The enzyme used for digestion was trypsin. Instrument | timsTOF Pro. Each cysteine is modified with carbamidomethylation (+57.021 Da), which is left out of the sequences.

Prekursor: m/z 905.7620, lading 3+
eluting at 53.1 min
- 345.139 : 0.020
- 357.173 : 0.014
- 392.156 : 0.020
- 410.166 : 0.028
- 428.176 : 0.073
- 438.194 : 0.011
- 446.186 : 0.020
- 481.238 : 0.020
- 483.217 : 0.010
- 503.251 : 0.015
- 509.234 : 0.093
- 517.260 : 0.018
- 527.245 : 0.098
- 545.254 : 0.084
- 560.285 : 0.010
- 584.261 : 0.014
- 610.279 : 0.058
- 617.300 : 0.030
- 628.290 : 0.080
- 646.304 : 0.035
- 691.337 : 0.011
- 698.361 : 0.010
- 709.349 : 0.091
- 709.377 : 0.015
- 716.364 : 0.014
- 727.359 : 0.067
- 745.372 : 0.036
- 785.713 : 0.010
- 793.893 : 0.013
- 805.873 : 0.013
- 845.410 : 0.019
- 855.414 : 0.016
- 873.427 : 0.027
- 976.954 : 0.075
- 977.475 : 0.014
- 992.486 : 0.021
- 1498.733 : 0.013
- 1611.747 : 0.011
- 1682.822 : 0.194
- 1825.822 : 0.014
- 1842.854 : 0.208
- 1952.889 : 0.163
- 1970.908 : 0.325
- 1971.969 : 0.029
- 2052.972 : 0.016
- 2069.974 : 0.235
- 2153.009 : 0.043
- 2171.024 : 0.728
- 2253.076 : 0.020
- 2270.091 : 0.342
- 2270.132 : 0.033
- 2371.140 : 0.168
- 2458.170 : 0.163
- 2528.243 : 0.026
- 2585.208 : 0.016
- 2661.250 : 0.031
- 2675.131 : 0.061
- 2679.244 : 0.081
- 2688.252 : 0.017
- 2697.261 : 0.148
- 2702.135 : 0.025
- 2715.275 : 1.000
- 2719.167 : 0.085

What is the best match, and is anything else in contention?
EGASTVTVQCPSGAQHLFEVNQNNK, confident

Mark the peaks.
m/z 2715.275: p+
m/z 2171.024: y19+
m/z 2270.091: y20+
m/z 1970.908: y17+
m/z 2069.974: y18+
m/z 1842.854: y16+
m/z 1682.822: y15+
m/z 2371.140: y21+
m/z 1952.889: y17-H2O+
m/z 2458.170: y22+
m/z 527.245: b6-H2O+
m/z 545.254: b6+
m/z 628.290: b7-H2O+
m/z 976.954: y17-H2O++
m/z 428.176: b5-H2O+
m/z 727.359: b8-H2O+
m/z 2153.009: y19-H2O+
m/z 745.372: b8+
m/z 646.304: b7+
m/z 617.300: y5+
m/z 873.427: b9+
m/z 992.486: y8+
m/z 2253.076: y20-NH3+
m/z 446.186: b5+
m/z 345.139: b4+
m/z 845.410: y7+
m/z 517.260: a6+
m/z 855.414: b9-H2O+
m/z 503.251: y4+
m/z 1825.822: y16-NH3+
m/z 716.364: y6+
m/z 1498.733: y13+

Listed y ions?
y4, y5, y6, y7, y8, y13, y15, y16, y17, y18, y19, y20, y21 and y22.

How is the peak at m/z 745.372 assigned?
The ion b8+ accounts for m/z 745.372: the first 8 residues (EGASTVTV), charge 1+.

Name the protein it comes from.
Alpha-2-macroglobulin (LOC106580921, A0A1S3NRT6, Salmo salar), residues 1266 to 1290 (not unique: other genes encoding it, 2).

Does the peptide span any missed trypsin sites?
No missed sites.